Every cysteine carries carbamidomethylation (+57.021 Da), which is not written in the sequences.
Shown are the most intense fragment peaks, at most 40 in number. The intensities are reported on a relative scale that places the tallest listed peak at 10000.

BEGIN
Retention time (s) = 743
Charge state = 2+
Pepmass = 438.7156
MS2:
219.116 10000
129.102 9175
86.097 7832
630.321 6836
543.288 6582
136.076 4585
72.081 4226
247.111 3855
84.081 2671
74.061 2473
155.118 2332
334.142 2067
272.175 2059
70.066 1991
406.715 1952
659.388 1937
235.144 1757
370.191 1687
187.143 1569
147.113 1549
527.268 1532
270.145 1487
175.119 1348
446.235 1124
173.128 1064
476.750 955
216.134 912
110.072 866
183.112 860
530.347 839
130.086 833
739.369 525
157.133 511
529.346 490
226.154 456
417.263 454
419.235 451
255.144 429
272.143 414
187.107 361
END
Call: M[+15.9949]VSPSSPR, probability 0.99
Modifications: oxidation on M1
Calculated monoisotopic mass: 875.4171 Da
Error: -0.5 ppm
Measured neutral mass: 875.417 Da
Stretches of unproven order: M1-V2
What each peak is:
- immonium P, 70.07
- immonium V, 72.08
- y1, 175.12
- b2-CH4SO, 183.11
- internal VS, 187.11
- a2, 219.12
- b2, 247.11
- y2-NH3, 255.14
- b3-CH4SO, 270.15
- y2, 272.18
- b3, 334.14
- precursor-CH4SO(2+), 406.72
- y4, 446.24
- y5, 543.29
- y6, 630.32

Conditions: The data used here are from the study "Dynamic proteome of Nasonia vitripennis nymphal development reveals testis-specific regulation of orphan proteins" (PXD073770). The biological material was derived from Nasonia vitripennis. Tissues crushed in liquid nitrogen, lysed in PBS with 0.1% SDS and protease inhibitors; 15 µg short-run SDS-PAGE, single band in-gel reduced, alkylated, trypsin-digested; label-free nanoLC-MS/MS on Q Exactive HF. Proteins were subjected to digestion with trypsin. Mass spectrometer used: Q Exactive HF.